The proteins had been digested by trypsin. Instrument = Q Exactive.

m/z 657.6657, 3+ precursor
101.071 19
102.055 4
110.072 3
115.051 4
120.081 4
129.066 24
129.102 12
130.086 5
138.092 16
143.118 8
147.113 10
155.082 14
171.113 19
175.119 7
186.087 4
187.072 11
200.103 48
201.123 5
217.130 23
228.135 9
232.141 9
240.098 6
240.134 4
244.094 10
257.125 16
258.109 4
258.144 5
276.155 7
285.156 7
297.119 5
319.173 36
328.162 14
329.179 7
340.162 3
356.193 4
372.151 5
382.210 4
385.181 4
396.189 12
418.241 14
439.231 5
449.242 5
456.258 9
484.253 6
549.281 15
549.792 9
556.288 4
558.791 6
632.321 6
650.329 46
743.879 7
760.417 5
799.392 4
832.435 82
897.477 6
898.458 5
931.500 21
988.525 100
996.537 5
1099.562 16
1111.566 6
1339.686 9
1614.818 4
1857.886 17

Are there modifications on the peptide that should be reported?
No, there is none to report.

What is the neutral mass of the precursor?
It comes to 1969.975 Da, via (m/z − 1.00728) × 3.

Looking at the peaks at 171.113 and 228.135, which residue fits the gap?
Taking the difference yields 57.022, in agreement with glycine (G), residue mass 57.021.

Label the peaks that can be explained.
171.113 is b2, 101.071 is immonium Q, 1857.886 is y16, 129.102 is y1-H2O, 147.113 is y1, 228.135 is b3, 1339.686 is b12, 143.118 is a2, 743.879 is y12(2+), 276.155 is y2, 1111.566 is y9, 897.477 is y7, 632.321 is y5, 996.537 is y8, 130.086 is y1-NH3, 760.417 is y6, 449.242 is y7(2+), 258.144 is y2-H2O, 102.055 is immonium E, 1614.818 is y13, 556.288 is y9(2+), 120.081 is immonium F, 799.392 is y13-NH3(2+), 110.072 is immonium H

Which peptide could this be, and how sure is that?
LGGEQFDIDVHKDQIEK [99%]

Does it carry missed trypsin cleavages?
Uncut after K12; total 1.

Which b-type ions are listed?
b2, b3 and b12.

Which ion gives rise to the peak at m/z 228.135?
The identity of the m/z 228.135 peak is b3: the first 3 residues (LGG), charge 1+.

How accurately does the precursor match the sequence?
From the calculated m/z, 657.6654, an error of +0.4 ppm follows.